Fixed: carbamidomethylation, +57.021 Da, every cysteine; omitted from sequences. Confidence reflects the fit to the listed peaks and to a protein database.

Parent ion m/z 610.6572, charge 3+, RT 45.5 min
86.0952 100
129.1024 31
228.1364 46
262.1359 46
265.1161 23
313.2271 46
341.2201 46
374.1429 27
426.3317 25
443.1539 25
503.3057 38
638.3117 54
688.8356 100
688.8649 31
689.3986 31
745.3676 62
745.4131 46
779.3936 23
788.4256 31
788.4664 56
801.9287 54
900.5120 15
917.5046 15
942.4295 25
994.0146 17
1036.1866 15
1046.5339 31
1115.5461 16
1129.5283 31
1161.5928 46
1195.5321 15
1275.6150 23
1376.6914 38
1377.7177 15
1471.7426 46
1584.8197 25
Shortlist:
1. GGLILTNDEEIATKIDK, 90%
Mods: none; Chemical formula: C79H136N20O29; Monoisotopic mass: 1828.9782 Da; Error: -15.5 ppm; Bond coverage: 10 of 16; Protein match: Serine hydroxymethyltransferase (glyA, A0A377ISE8); Location: 233-249; Species: Helicobacter pylori; Order not shown by the fragments: G1-L3, I11-T13, K14-I15, D16-K17
Assignments:
262.14	y2+
503.31	y4+
788.47	y7+
917.50	y8+
1046.53	y9+
1161.59	y10+
1275.62	y11+
638.31	y11++
1376.69	y12+
688.84	y12++
745.41	y13++
801.93	y14++
228.14	b3+
341.22	b4+
129.10	y1-H2O+
900.51	y8-NH3+
1471.74	y13-H2O+
1584.82	y14-H2O+
86.10	immonium L/I
1377.72	y12+ isotope

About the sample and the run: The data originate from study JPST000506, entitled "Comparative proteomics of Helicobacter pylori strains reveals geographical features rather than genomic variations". Sample conditions: organism: Helicobacter pylori. Digestion was done with trypsin.